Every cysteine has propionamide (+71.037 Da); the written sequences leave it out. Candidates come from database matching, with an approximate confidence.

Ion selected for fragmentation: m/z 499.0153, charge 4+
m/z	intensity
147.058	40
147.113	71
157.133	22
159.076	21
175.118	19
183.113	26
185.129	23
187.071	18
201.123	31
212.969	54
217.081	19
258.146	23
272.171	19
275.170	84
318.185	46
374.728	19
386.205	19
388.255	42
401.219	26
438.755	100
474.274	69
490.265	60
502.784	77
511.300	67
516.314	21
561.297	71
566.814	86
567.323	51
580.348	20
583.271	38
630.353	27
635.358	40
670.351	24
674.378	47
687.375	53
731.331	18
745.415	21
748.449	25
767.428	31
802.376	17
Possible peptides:
1) REIVHLQAGQCGNQIGAK (confidence 50%)
2) REIVHIQAGQCGNQIGAK (confidence 50%)
Measured neutral mass: 1992.032 Da
Identified fragments, assuming the first:
147.058	40	unknown
147.113	71	y1
157.133	22	unknown
159.076	21	unknown
175.118	19	unknown
183.113	26	unknown
185.129	23	unknown
187.071	18	unknown
201.123	31	y2-NH3
212.969	54	unknown
217.081	19	unknown
258.146	23	y3-NH3
272.171	19	unknown
275.170	84	y3
318.185	46	b5++
374.728	19	b6++
386.205	19	unknown
388.255	42	y4
401.219	26	unknown
438.755	100	b7++
474.274	69	b8++
490.265	60	unknown
502.784	77	b9++
511.300	67	unknown
516.314	21	y5
561.297	71	unknown
566.814	86	b10++
567.323	51	unknown
580.348	20	unknown
583.271	38	unknown
630.353	27	y6
635.358	40	b5
670.351	24	y7-NH3
674.378	47	unknown
687.375	53	y7
731.331	18	unknown
745.415	21	unknown
748.449	25	b6
767.428	31	unknown
802.376	17	unknown
Probably co-isolated: EKQDTFALASQQK [z=3] - 386.205 -> b3, 561.297 -> y5, 674.378 -> y6, 745.415 -> y7

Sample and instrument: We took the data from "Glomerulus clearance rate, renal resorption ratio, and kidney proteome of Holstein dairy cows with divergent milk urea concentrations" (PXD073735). Biological source: Bos taurus. Recorded for this sample: strain: German Holstein; material: kidney cortex and medulla; medium: total mixed ration, 15% crude protein. Proteins were digested with trypsin. Measured on Q Exactive HF.